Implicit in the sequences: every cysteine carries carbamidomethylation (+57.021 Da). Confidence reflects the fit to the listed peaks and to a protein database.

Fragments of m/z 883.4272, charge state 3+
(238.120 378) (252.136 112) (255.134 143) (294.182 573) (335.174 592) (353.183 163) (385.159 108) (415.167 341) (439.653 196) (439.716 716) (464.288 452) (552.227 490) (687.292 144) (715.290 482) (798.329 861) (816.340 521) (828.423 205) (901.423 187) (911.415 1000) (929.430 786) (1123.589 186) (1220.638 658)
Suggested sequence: (+26)-VECHYTLPPGTM(ox)PSASDWIGIFK (long shot) or (+26)-VECHYTLPP(ox)GTMPSASDWIGIFK (long shot)
Positional isomers that this scan does not fully resolve.
Annotated peaks, taking the likeliest candidate: y(2) (294.182); y(4) (464.288); y(10) (1123.589); y(11) (1220.638); b(2) (255.134); b(3) (415.167); b(4) (552.227); b(5) (715.290); b(6) (816.340); b(7) (929.430); b(6)-H2O (798.329); b(7)-H2O (911.415); a(5) (687.292); a(7) (901.423); internal-PPG (252.136); internal-PPGT (353.183)

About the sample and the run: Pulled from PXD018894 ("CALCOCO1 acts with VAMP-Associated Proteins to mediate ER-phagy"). The specimen is from Homo sapiens. Sample conditions: strain: Flp-In T-REx HEK293; material: cell lysate; genotype: stable expression of EGFP-CALCOCO1; treatment: bait: EGFP-CALCOCO1; extract: GFP immunoprecipitate. Digestion enzyme: trypsin. Precursors were fragmented using HCD; instrument: Q Exactive.